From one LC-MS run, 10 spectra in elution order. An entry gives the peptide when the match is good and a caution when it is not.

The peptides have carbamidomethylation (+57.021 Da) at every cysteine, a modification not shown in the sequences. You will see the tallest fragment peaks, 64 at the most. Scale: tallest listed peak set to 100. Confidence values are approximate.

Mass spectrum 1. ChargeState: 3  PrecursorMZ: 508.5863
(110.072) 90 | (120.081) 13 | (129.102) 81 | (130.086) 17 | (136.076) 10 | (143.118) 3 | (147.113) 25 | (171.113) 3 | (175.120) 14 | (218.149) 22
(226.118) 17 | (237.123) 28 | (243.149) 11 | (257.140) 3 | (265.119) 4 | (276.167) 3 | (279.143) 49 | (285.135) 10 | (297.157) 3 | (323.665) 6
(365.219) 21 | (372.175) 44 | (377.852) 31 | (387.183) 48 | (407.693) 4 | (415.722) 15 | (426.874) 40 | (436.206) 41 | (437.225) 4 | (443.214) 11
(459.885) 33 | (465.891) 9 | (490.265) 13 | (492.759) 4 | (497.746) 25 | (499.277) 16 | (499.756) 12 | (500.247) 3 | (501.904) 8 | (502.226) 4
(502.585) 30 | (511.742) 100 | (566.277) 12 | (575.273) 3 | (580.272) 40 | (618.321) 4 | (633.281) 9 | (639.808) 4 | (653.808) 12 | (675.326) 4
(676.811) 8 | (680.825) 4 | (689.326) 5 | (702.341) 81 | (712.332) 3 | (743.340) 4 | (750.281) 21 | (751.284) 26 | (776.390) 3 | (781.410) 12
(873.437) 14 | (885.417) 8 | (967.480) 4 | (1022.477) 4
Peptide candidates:
- RRD(me)DADAAHHFAK [0.35]
- RRDD(me)ADAAHHFAK [0.35]
- R(me)RDDADAAHHFAK [0.10]
- RR(me)DDADAAHHFAK [0.10]
The peaks do not settle the modification site.
Fragment matches (first sequence):
y1	147.113
y2	218.149
y3	365.219
y7	781.410
y9	967.480
b4(2+)	279.143
b6	743.340
b6(2+)	372.175
b7(2+)	407.693
b8	885.417
b8(2+)	443.214
b9	1022.477
b9(2+)	511.742
b10(2+)	580.272
b11(2+)	653.808
b12(2+)	689.326
y1-18	129.102
y1-17	130.086
y12-18(2+)	675.326
precursor-18(3+)	502.585
int HF-28	257.140
int HF	285.135
imm(H)	110.072
imm(F)	120.081

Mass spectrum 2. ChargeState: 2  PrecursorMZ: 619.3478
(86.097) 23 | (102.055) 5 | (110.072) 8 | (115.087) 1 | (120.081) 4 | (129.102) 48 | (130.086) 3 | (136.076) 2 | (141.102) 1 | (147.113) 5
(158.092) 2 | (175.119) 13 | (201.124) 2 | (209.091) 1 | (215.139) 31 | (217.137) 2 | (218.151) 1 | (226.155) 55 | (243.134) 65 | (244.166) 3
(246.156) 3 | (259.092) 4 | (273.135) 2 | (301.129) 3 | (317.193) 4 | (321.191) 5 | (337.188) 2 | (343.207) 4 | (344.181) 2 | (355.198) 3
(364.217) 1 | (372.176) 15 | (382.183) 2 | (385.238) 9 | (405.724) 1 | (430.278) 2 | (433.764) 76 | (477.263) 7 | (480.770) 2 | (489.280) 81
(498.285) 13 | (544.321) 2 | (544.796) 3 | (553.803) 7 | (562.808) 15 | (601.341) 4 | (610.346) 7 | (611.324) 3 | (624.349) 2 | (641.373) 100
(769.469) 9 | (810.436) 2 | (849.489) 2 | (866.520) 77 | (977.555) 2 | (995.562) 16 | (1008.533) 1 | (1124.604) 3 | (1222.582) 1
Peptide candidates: no confident match

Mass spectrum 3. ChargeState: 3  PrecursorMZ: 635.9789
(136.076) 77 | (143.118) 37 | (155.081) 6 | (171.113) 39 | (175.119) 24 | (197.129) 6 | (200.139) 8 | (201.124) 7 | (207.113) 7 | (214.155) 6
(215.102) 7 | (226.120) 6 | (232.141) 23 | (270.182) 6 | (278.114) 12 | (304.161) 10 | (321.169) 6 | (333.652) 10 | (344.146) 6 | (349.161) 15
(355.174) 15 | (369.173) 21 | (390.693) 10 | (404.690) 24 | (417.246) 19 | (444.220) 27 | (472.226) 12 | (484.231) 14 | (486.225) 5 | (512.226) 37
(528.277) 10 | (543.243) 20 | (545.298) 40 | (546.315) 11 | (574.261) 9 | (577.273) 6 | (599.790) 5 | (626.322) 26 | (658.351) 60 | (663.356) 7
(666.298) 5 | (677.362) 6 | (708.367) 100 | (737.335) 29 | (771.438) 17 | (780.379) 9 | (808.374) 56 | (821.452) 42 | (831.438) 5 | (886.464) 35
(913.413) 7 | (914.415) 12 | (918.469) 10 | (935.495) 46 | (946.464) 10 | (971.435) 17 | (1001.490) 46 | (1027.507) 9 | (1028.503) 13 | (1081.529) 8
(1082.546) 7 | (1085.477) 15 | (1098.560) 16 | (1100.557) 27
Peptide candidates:
- PGGHYPGAAYNLYQIER [0.99]
Fragment matches:
y1	175.119
y2	304.161
y3	417.246
y4	545.298
y5	708.367
y6	821.452
y7	935.495
y8	1098.560
b2	155.081
b4	349.161
b5	512.226
b7	666.298
b7(2+)	333.652
b8	737.335
b8(2+)	369.173
b9	808.374
b9(2+)	404.690
b10	971.435
b10(2+)	486.225
b11	1085.477
b11(2+)	543.243
b12(2+)	599.790
y4-17	528.277
y7-17	918.469
y8-17	1081.529
a4	321.169
a5	484.231
a9	780.379
int PGA	226.120
int YN	278.114
int PGAAYN	574.261
imm(Y)	136.076

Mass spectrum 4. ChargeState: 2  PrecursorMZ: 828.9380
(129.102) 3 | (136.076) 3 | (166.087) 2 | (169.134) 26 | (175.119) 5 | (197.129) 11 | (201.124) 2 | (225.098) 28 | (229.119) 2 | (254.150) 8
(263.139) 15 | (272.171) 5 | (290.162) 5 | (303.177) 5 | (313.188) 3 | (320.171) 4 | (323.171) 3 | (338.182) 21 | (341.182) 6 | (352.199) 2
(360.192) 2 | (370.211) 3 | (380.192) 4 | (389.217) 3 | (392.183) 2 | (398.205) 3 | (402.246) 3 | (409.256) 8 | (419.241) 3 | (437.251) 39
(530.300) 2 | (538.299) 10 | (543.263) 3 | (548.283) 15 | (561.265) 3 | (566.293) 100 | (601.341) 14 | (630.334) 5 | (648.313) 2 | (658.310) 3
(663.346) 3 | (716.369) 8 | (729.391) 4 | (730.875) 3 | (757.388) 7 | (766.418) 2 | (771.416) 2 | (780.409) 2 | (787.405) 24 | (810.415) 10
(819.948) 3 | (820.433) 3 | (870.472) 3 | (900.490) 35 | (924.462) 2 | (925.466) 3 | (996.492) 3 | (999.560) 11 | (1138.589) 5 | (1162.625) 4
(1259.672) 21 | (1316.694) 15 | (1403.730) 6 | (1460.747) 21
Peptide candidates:
- PVGSGPYVIADAQVGAR [0.99]
Fragment matches:
y1	175.119
y3	303.177
y4	402.246
y5	530.300
y6	601.341
y7	716.369
y8	787.405
y9	900.490
y10	999.560
y11	1162.625
y12	1259.672
y12(2+)	630.334
y13	1316.694
y14	1403.730
y15	1460.747
y15(2+)	730.875
y16(2+)	780.409
b2	197.129
b3	254.150
b4	341.182
b5	398.205
b8	757.388
b9	870.472
b4-18	323.171
b5-18	380.192
a2	169.134
a4	313.188
a5	370.211
a8	729.391
precursor-17(2+)	820.433
int YV	263.139
int PYV	360.192
imm(Y)	136.076

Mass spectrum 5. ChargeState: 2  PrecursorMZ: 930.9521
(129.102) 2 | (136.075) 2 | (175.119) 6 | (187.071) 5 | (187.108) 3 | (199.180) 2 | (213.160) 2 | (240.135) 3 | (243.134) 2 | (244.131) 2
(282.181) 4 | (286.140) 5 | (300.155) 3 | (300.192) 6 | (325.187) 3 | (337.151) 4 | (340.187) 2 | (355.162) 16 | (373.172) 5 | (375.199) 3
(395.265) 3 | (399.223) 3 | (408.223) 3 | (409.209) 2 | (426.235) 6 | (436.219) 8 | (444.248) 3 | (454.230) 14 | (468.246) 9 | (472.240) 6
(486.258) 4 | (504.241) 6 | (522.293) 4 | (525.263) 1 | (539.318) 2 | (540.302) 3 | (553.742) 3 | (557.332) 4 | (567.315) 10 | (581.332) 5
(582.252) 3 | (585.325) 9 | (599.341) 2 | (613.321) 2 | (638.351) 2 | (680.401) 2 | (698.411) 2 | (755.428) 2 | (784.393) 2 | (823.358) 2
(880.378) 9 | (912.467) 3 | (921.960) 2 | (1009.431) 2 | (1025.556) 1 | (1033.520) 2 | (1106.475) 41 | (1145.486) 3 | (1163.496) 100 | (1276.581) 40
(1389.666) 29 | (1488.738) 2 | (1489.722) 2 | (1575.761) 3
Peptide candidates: no peptide assigned

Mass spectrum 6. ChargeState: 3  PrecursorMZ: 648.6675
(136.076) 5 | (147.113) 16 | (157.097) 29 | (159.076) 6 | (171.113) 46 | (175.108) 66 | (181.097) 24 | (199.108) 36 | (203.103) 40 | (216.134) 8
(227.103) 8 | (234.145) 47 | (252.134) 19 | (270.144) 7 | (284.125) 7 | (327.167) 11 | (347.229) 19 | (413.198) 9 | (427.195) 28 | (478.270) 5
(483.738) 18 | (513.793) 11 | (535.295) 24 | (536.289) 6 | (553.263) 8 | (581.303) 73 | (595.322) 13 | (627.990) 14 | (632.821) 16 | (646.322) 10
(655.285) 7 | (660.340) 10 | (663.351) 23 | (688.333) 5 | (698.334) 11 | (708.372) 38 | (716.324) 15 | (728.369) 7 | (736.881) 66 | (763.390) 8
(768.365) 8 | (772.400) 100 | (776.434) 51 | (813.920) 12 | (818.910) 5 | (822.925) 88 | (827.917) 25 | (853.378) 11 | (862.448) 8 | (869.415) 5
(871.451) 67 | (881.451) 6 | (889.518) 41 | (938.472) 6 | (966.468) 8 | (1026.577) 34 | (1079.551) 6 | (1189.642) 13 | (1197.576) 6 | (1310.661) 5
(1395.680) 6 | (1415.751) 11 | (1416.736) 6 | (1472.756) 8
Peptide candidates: no confident match

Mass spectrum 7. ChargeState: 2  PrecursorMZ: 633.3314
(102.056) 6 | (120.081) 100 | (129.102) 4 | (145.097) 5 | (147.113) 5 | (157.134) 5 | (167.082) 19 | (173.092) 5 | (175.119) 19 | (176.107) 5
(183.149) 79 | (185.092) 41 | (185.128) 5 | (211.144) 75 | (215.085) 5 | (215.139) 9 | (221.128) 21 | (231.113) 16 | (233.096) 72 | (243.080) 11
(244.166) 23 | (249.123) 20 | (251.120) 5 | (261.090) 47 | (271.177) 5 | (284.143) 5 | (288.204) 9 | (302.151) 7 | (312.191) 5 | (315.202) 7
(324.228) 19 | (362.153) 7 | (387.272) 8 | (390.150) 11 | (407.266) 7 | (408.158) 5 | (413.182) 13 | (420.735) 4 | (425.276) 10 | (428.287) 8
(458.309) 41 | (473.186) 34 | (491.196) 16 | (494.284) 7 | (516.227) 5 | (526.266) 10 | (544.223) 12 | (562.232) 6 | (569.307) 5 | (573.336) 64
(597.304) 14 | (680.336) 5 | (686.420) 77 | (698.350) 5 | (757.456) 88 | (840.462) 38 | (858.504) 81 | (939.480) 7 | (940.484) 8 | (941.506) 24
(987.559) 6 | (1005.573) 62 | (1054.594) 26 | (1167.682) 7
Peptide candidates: none found

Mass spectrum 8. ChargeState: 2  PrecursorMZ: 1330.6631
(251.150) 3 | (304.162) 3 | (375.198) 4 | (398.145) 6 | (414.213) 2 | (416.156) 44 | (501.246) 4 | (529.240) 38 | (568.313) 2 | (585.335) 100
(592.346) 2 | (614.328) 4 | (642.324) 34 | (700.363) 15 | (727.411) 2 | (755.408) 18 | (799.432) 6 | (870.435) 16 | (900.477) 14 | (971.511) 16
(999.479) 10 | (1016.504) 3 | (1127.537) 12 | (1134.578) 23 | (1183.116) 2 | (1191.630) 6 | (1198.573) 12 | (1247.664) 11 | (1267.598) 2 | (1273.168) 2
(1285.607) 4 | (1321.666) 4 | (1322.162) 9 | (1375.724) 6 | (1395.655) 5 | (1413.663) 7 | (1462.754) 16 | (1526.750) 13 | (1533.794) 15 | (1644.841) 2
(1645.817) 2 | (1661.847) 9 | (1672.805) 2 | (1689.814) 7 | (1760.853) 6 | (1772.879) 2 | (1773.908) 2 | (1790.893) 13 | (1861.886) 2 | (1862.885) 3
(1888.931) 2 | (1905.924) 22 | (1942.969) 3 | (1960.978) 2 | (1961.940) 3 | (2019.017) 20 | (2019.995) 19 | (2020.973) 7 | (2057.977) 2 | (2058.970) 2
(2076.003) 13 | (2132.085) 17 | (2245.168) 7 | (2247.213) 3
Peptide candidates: no reliable match

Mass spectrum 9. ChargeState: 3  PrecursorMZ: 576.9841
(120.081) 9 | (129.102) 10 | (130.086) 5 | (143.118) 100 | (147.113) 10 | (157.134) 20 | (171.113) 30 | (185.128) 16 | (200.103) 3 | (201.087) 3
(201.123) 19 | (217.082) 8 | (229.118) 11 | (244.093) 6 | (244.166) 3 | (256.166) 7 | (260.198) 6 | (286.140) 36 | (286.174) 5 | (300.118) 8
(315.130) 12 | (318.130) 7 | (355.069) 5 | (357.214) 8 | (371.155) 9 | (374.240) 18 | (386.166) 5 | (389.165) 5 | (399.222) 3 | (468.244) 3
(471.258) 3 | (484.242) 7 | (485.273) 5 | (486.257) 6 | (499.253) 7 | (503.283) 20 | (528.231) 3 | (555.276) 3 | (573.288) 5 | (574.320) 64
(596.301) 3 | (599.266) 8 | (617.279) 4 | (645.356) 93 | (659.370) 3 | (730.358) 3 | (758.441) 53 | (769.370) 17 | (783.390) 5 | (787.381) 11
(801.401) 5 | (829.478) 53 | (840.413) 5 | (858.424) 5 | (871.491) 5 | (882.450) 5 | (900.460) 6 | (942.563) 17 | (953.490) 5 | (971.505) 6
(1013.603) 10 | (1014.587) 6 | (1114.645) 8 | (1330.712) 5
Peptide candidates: not identified

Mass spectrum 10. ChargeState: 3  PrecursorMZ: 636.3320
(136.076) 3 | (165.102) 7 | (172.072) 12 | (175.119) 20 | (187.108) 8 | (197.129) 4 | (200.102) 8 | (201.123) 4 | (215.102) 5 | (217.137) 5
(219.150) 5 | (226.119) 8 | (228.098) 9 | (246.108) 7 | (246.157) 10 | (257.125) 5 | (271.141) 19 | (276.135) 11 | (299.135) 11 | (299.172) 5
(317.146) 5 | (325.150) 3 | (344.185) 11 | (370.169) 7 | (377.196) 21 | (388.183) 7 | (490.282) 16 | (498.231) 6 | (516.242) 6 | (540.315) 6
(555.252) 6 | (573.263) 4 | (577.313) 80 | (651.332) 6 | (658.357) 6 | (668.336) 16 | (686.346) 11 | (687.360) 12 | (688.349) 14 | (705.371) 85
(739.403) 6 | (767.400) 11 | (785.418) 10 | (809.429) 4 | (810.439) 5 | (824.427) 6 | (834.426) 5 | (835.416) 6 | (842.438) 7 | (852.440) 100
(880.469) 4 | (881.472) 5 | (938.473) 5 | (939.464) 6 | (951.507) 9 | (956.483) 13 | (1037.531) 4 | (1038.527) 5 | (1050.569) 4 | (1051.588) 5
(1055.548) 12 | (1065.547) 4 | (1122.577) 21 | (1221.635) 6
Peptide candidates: not identified

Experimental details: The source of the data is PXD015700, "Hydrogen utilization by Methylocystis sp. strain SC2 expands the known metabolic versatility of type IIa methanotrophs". This sample is of Methylocystis hydrogenophila origin. Sample conditions: strain: SC2; material: cells. enzyme=trypsin. Acquired on Q Exactive.